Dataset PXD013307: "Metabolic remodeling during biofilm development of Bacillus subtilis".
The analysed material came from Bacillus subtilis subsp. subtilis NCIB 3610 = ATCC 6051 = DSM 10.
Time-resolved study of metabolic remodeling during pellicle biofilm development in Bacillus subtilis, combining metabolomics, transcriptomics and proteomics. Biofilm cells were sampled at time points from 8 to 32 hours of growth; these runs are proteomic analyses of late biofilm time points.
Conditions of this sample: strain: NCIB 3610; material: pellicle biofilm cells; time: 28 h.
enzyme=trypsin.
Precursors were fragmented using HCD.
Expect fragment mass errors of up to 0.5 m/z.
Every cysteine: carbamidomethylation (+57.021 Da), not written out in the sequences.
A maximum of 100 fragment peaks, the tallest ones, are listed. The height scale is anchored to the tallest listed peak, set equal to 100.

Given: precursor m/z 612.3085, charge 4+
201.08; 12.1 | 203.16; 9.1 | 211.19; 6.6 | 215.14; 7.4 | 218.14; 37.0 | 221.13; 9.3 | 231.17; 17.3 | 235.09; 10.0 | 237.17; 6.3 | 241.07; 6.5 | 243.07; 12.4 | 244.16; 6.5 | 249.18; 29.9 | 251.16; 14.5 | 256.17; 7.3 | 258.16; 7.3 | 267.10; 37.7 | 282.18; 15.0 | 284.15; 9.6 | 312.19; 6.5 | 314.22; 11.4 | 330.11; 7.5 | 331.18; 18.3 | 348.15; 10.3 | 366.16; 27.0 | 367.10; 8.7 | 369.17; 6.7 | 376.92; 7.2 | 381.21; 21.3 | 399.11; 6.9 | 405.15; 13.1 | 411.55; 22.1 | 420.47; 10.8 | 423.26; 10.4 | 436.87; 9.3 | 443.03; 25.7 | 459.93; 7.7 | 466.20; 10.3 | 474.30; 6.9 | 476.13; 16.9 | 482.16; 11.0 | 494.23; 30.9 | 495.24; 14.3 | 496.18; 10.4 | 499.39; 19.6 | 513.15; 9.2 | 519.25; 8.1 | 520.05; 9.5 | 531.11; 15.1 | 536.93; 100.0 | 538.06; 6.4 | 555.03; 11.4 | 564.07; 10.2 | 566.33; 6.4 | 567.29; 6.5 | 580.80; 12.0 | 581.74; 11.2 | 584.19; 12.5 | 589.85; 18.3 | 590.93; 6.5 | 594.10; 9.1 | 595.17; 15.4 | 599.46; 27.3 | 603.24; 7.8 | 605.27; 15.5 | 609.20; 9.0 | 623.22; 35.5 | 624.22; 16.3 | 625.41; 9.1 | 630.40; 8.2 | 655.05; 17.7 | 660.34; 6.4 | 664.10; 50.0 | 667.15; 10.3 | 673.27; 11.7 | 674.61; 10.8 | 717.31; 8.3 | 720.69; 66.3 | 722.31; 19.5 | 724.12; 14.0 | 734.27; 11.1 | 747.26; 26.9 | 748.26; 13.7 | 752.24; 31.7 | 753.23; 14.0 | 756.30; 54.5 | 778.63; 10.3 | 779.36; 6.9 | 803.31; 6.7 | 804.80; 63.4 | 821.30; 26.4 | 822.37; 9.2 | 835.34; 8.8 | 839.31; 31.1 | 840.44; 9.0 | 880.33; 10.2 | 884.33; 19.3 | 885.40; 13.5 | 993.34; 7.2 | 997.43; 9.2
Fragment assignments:
| m/z | ion |
|---|---|
| 218.14 | y2 +AK |
| 331.18 | y3 +I |
| 660.34 | y6 +ETV |
| 997.43 | y9 +LHS |
| 499.39 | y9^2 |
| 599.46 | y11^2 +AE |
| 664.10 | y12^2 +E |
| 720.69 | y13^2 +L |
| 756.30 | y14^2 +A |
| 804.80 | y15^2 +P |
| 536.93 | y15^3 |
| 267.10 | b2 +EH |
| 366.16 | b3 +V |
| 494.23 | b5 +GA |
| 623.22 | b6 +E |
| 312.19 | b6^2 |
| 752.24 | b7 +E |
| 839.31 | b8 +S |
| 201.08 | y2-NH3 |
| 348.15 | b3-H2O |
| 405.15 | b4-H2O |
| 476.13 | b5-H2O |
| 605.27 | b6-H2O |
| 734.27 | b7-H2O |
| 821.30 | b8-H2O |
| 466.20 | a5 |
| 367.10 | b3 13C |
| 624.22 | b6 13C |
| 753.23 | b7 13C |
| 822.37 | b8-H2O 13C |
| 840.44 | b8 13C |
Best match: EHVGAEESPALEAELHSETVIAK, 0.99
Modifications: none
Formula: C105H168N28O39
Error: +1.0 ppm
Matched intensity: 51%
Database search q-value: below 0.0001
Source protein: Stage VI sporulation protein D (spoVID, P37963)
Position in protein: 298-320
Species: Bacillus subtilis
Measured neutral mass: 2445.205 Da
Stretches of unproven order: E1-H2, G4-A5, A13-E14, L15-S17, E18-V20, A22-K23